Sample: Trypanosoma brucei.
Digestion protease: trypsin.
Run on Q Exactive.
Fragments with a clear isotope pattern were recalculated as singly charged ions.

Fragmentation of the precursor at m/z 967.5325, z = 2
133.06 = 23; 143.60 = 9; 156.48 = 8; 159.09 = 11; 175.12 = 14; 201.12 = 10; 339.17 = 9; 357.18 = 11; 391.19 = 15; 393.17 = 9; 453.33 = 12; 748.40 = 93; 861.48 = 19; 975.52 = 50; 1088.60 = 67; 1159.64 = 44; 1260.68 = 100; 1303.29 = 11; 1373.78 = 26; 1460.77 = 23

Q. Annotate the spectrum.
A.
mz,ion
175.12,y1
391.19,y3
748.40,y6
861.48,y7
975.52,y8
1088.60,y9
1159.64,y10
1260.68,y11
1373.78,y12
201.12,b2
357.18,b4-H2O

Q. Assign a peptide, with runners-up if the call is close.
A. SLSSVSLTALNLPFISER
Probability correct: 99%
Alternative assignments: none close

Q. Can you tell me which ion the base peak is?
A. Ion y11 is the peak at m/z 1260.68: the last 11 residues (TALNLPFISER), charge 1+.

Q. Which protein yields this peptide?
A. Acetyl-CoA carboxylase, putative (Tb08.10K10.720, Q57YR7), residues 806 to 823.

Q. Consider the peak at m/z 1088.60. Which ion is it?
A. The ion y9 accounts for m/z 1088.60: the last 9 residues (LNLPFISER), charge 1+.

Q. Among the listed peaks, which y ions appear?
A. y1, y3, y6, y7, y8, y9, y10, y11 and y12.